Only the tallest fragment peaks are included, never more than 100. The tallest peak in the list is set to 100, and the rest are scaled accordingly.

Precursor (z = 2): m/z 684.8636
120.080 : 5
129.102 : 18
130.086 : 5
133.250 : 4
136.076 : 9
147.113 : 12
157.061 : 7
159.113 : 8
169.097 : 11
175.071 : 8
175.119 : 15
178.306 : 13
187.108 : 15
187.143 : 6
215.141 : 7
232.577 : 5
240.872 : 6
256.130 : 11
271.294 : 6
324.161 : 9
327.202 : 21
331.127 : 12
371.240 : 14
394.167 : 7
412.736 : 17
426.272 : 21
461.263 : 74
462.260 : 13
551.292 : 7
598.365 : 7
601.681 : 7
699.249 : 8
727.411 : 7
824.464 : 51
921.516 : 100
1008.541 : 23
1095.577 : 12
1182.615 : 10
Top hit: VSSSSPPEVQPVR (confidence 0.99)
Modified residues: none | Elemental formula: C58H97N17O21 | Calculated mass: 1367.7045 Da | Precursor error: +6.0 ppm | Measured neutral mass: 1367.713 Da | Peptide ends: one end was not made by the enzyme | Order not fixed by the main ion series: V1-S2, V9-Q10, P11-V12
Fragment ions: 157.06 is int. SS-H2O, 159.11 is a2, 169.10 is b2-H2O, 175.07 is int. SS, 175.12 is y1, 187.11 is b2, 256.13 is b3-H2O, 371.24 is y3, 412.74 is y7^2+, 461.26 is y8^2+, 598.37 is y5, 727.41 is y6, 824.46 is y7, 921.52 is y8, 1008.54 is y9, 1095.58 is y10, 1182.62 is y11

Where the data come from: Experimental condition: organism: Pseudodiploria clivosa; material: coral nubbin (tissue with skeleton). Protein digestion was performed with trypsin. Mass spectrometer: Orbitrap Fusion Lumos.